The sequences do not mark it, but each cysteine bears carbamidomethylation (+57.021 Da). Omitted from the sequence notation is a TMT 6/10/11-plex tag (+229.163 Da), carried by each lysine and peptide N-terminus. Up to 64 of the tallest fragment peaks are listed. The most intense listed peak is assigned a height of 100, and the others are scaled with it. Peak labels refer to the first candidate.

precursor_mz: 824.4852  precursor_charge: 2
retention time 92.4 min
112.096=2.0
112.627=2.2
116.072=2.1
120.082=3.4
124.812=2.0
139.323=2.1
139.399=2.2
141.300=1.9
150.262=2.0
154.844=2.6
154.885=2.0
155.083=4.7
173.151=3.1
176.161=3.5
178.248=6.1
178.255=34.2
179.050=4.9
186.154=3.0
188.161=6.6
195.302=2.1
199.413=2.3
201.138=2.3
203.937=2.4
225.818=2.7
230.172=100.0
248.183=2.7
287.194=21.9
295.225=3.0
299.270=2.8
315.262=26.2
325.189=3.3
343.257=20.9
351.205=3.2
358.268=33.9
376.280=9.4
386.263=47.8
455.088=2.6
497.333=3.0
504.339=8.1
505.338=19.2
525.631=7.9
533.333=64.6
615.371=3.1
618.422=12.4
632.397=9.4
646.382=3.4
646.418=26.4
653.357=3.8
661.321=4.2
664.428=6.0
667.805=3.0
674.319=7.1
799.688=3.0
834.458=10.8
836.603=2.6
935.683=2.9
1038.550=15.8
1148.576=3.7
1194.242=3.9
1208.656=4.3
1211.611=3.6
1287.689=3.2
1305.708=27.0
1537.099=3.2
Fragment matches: F immonium at 120.082, tag ion at 230.172, a1 at 315.262, int PGIG at 325.189, b1 at 343.257, y1-18 at 358.268, y1 at 376.280, b3 at 497.333, y2 at 504.339, y3-17 at 615.371, y3 at 632.397, y10^2 at 653.357, y5 at 834.458, y7 at 1038.550, y9 at 1208.656, y10-18 at 1287.689, y10 at 1305.708
Assignment: LPGIGFSDQQK
Assignment confidence: very high
Molecular formula: C69[13C]8H124N16[15N]2O21
Monoisotopic mass: 1646.9398 Da
Backbone bonds with an ion: 8 of 10
Neutral mass: 1646.956 Da
Residues whose order the peaks leave open: G5-F6, S7-D8

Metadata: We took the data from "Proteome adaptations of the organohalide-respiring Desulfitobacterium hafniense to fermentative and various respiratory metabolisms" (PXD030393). Sampled organism(s): Desulfitobacterium hafniense DCB-2. Sample details: strain: DCB-2; material: cells; extract: OFF-Gel peptide fraction; fraction: 06. Protein cleavage by trypsin. Precursors were fragmented using HCD; instrument: Orbitrap Fusion Lumos.